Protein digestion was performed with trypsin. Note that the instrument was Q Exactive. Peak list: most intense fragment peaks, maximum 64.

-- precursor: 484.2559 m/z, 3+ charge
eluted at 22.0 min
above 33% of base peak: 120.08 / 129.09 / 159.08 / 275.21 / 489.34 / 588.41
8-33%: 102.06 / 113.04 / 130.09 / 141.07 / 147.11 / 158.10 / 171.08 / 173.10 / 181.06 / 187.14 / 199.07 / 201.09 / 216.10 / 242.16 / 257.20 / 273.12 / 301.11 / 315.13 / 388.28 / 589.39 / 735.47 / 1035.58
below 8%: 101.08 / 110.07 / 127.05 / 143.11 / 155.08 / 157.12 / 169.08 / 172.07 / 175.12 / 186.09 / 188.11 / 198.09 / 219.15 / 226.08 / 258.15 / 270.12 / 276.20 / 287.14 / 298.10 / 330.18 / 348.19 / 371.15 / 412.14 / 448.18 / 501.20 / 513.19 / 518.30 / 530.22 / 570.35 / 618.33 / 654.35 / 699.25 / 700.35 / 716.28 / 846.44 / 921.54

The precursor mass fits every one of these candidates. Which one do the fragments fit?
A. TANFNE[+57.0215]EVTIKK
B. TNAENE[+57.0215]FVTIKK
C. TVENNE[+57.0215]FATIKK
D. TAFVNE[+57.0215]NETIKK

TNAENE[+57.0215]FVTIKK, labeled B. Matches among the b and y ions: 6 for A, 13 for B, 3 for C and 4 for D.

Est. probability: 0.90
Fragment ions: 147.11 -> y1; 275.21 -> y2; 489.34 -> y4; 588.41 -> y5; 735.47 -> y6; 921.54 -> y7; 1035.58 -> y8; 518.30 -> y8^2+; 618.33 -> y10^2+; 216.10 -> b2; 287.14 -> b3; 530.22 -> b5; 716.28 -> b6; 130.09 -> y1-NH3; 198.09 -> b2-H2O; 199.07 -> b2-NH3; 513.19 -> b5-NH3; 699.25 -> b6-NH3; 273.12 -> int NE[+57.0215]-CO; 301.11 -> int NE[+57.0215]; 315.13 -> int NAE; 330.18 -> int FVT-H2O; 348.19 -> int FVT; 448.18 -> int NE[+57.0215]F; 120.08 -> F immonium